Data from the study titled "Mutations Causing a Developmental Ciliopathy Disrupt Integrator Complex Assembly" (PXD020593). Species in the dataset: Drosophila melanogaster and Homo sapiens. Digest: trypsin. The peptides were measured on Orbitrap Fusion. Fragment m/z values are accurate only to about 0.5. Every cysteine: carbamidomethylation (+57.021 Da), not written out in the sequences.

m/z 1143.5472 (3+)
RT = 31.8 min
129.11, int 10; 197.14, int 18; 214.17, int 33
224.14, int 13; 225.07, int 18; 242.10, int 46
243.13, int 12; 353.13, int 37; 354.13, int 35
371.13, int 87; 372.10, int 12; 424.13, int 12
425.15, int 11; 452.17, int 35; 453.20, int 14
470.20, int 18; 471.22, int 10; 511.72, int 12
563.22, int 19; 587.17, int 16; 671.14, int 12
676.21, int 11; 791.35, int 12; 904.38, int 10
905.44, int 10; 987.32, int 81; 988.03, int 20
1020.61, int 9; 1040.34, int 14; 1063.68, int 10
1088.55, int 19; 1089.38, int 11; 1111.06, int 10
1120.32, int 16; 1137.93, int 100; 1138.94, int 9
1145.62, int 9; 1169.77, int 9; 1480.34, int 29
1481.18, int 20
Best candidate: QLEVPGEEEEIVEEVREEEQMQIIGETEK
Reliability: 0.60
Other possibilities: none
Measured neutral mass: 3427.620 Da
Fragment matches:
129.11,y1-H2O
214.17,a2
224.14,b2-H2O
225.07,b2-NH3
242.10,b2
353.13,b3-H2O
371.13,b3
372.10,b3 isotope
452.17,b4-H2O
470.20,b4
563.22,y5
676.21,y6
987.32,y25+++
1088.55,y18++
1137.93,prec-H2O+++
1480.34,y25++